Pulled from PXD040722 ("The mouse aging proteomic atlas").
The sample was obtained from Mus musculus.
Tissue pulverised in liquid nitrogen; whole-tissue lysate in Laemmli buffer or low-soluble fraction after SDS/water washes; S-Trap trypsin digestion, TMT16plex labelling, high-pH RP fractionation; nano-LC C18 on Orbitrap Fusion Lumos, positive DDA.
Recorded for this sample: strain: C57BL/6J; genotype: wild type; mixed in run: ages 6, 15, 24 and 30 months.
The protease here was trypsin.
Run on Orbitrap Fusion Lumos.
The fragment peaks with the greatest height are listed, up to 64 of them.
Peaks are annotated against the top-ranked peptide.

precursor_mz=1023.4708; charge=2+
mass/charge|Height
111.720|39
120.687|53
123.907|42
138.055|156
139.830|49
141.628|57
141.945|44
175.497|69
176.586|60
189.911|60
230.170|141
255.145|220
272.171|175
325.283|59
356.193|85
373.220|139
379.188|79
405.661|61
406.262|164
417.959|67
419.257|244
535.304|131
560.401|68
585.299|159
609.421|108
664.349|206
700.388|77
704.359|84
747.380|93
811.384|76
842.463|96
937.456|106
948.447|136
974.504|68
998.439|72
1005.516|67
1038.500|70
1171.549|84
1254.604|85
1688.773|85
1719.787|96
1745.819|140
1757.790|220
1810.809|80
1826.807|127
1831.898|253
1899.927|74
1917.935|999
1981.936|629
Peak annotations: 255.145 y2-NH3, 272.171 y2, 356.193 y3-NH3, 373.220 y3, 406.262 b1, 535.304 b2, 585.299 y5-CH4SO, 664.349 b3, 747.380 b4-CH4SO, 811.384 b4, 1038.500 b6
Candidate: [TMTpro]-TEEM[Oxidation]VQTEEM[Oxidation]ETPR (99%)
Mods: a TMTpro tag on the N-terminus, oxidation on M4 and oxidation on M10
Molecular formula: C76[13C]7H137N19[15N]2O34S2
Calculated mass: 2044.9254 Da
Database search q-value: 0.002
Organism: Mus musculus
Observed mass: 2044.927 Da
Residues the ladder does not order: V5-Q6, T7-E11, P13-R14